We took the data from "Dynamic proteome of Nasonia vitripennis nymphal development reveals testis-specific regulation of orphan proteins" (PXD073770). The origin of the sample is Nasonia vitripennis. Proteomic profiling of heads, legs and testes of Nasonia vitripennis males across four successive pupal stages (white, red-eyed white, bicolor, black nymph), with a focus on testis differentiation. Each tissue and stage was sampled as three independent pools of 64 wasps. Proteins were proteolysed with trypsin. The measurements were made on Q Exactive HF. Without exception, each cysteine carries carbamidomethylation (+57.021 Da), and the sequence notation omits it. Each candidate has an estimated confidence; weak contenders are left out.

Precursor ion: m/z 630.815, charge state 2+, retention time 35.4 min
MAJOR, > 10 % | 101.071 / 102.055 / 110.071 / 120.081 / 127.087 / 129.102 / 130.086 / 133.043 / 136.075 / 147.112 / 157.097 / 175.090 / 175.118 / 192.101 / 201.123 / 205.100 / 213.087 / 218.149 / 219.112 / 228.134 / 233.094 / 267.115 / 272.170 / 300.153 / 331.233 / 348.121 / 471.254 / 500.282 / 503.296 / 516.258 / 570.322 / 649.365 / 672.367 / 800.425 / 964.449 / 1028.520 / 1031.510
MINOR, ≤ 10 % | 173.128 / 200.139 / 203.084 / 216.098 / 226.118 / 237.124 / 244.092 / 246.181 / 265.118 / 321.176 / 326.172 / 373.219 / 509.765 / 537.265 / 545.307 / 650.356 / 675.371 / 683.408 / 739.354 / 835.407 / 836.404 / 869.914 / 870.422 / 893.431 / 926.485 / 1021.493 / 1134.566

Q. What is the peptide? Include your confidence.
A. TMDIQPTTPTR
Confidence: 0.99

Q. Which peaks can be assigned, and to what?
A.
ion	m/z
y6	672.367
b3	348.121
y1	175.118
a2	205.100
y7	800.425
Q immonium	101.071
y9	1028.520
b2	233.094
y3	373.219